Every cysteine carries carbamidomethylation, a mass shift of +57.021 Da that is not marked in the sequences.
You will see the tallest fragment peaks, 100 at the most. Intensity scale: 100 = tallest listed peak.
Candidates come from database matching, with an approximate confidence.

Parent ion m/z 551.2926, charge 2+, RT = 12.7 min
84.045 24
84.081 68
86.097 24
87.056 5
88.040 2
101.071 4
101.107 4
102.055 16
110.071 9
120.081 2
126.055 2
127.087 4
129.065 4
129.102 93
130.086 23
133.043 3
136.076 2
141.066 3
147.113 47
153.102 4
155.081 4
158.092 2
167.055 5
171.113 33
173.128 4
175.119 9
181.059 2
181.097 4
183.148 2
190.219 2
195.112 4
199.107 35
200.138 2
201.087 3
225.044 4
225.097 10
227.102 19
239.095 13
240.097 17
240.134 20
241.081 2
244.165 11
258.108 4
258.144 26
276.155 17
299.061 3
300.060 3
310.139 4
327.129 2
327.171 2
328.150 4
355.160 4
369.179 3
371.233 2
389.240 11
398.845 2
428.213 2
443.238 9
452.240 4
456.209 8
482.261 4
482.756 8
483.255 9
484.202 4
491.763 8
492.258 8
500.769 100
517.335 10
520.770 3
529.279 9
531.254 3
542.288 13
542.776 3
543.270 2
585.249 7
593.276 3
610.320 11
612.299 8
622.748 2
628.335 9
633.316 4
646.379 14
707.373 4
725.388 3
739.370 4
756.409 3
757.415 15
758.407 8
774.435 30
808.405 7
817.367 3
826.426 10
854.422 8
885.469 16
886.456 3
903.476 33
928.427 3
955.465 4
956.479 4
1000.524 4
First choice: TPEQEKIEK
Match probability: 0.99
Formula: C47H80N12O18 | Matched intensity: 75% | Backbone bonds with an ion: 8 of 8 | Protein's organism: Mytilus edulis | Neutral mass: 1100.571 Da | Order taken from the database: none
Assignments: y1 at 147.113, y2 at 276.155, y3 at 389.240, y4 at 517.335, y5 at 646.379, y6 at 774.435, y7 at 903.476, y7++ at 452.240, y8 at 1000.524, y8++ at 500.769, b2 at 199.107, b3 at 328.150, b4 at 456.209, b5 at 585.249, b7 at 826.426, b8 at 955.465, y1-H2O at 129.102, y1-NH3 at 130.086, y2-H2O at 258.144, y3-H2O at 371.233, y6-NH3 at 757.415, y7-H2O at 885.469, y7-NH3 at 886.456, y7-H2O++ at 443.238, y8-H2O++ at 491.763, y8-NH3++ at 492.258, b2-H2O at 181.097, b3-H2O at 310.139, a2 at 171.113, a4 at 428.213, precursor-H2O++ at 542.288, precursor-NH3++ at 542.776, int(PE) at 227.102, int(EQ-H2O) at 240.097, int(EQ) at 258.108, int(PEQ) at 355.160, int(PEQE) at 484.202, int(PEQEK) at 612.299, immonium E-H2O at 84.045, immonium K-NH3 at 84.081, immonium L/I at 86.097, immonium Q at 101.071, immonium K at 101.107, immonium E at 102.055

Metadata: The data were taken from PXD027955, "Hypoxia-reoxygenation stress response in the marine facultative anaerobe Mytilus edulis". The sample was prepared from Mytilus edulis. Recorded for this sample: material: digestive gland mitochondria; extract: phosphoprotein enrichment; treatment: normoxic control. Protein digestion was performed with trypsin. MS/MS acquired on Q Exactive.